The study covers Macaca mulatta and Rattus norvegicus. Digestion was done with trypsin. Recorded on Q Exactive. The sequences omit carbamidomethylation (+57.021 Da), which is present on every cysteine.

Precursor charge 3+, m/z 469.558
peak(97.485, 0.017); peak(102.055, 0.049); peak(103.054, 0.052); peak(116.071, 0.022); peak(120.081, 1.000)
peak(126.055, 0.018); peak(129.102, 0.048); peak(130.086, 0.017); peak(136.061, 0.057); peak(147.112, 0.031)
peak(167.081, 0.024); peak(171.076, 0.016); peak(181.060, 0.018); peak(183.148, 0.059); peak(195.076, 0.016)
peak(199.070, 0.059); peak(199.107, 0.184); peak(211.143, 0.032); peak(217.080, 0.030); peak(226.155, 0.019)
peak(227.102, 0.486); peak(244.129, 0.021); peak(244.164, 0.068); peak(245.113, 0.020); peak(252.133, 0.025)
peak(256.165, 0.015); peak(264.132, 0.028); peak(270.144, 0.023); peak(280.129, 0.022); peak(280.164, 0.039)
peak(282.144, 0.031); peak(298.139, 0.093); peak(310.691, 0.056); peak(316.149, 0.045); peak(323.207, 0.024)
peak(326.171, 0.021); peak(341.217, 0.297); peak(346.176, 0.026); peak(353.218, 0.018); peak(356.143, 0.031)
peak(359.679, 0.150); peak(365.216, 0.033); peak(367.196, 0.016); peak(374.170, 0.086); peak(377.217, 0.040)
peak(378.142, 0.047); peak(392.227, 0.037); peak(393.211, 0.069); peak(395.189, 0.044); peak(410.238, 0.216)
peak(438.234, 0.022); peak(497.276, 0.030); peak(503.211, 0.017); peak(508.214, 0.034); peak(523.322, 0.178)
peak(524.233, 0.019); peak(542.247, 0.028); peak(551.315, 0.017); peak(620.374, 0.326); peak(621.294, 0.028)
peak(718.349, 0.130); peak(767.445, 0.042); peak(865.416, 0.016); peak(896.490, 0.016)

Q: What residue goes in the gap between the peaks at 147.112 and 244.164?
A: The two peaks differ by 97.052; this matches proline (P), residue mass 97.053.

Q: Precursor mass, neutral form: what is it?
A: From (m/z − 1.00728) × 3 we get 1405.652 Da.

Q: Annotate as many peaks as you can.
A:
120.081,imm F
227.102,int(PE)
620.374,y(6)-H3PO4
341.217,y(3)
410.238,y(4)-H3PO4
199.107,int(PE-CO)
523.322,y(5)-H3PO4
359.679,y(6)(2+)
718.349,y(6)
298.139,b(3)-H2O
374.170,int(PEF)
244.164,y(2)
183.148,int(PL-CO)
199.070,b(2)-H2O
310.691,y(6)-H3PO4(2+)
102.055,a(1)
129.102,y(1)-H2O
378.142,int(PLS(ph))
316.149,b(3)
395.189,b(4)-H2O
767.445,y(7)-H3PO4
508.214,y(4)
211.143,int(PL)
147.112,y(1)
497.276,y(9)-H3PO4(2+)
217.080,b(2)
542.247,b(5)
621.294,y(5)
323.207,y(3)-H2O
326.171,int(VPE)
226.155,y(2)-H2O
524.233,b(5)-H2O
130.086,y(1)-NH3
896.490,y(8)-H3PO4
865.416,y(7)

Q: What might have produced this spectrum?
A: ESVPEFPLS(ph)PPK
Estimated probability: 0.99
Also possible: none

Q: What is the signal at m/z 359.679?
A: Peak m/z 359.679 -> y(6)(2+): the last 6 residues (PLSPPK), charge 2+.

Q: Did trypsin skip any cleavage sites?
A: None were missed.